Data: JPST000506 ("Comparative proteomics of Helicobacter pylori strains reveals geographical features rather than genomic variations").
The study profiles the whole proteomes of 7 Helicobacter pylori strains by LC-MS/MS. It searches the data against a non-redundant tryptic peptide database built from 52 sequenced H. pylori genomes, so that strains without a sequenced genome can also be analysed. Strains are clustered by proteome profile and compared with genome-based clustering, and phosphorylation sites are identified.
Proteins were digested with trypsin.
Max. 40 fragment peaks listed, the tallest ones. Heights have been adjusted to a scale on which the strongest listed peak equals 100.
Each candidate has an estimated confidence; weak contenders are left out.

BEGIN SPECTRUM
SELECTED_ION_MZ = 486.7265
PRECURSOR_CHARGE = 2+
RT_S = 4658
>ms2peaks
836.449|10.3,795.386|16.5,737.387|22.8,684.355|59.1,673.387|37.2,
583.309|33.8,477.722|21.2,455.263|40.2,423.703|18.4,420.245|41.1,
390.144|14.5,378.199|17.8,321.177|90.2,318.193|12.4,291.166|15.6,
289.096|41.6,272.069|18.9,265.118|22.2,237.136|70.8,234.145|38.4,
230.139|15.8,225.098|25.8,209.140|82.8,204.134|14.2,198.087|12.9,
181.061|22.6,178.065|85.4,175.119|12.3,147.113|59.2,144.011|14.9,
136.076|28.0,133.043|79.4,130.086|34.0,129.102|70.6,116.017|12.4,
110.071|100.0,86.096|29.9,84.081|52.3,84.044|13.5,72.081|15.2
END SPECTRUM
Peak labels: 147.113 = y1, 234.145 = y2, 321.177 = y3, 420.245 = y4, 583.309 = y5, 684.355 = y6, 289.096 = b2, 390.144 = b3, 129.102 = y1-H2O, 130.086 = y1-NH3, 795.386 = y7-NH3, 272.069 = b2-NH3, 133.043 = a1, 477.722 = parent-H2O++, 265.118 = internal TY, 72.081 = immonium V, 84.044 = immonium Q-NH3, 84.081 = immonium K-NH3, 136.076 = immonium Y
Interpretation: C(cam)QTYVSSK - firm
PTMs: carbamidomethylation on C1
Monoisotopic mass: 971.4382 Da
Bond coverage: 6 of 7
Stretches of unproven order: C1-Q2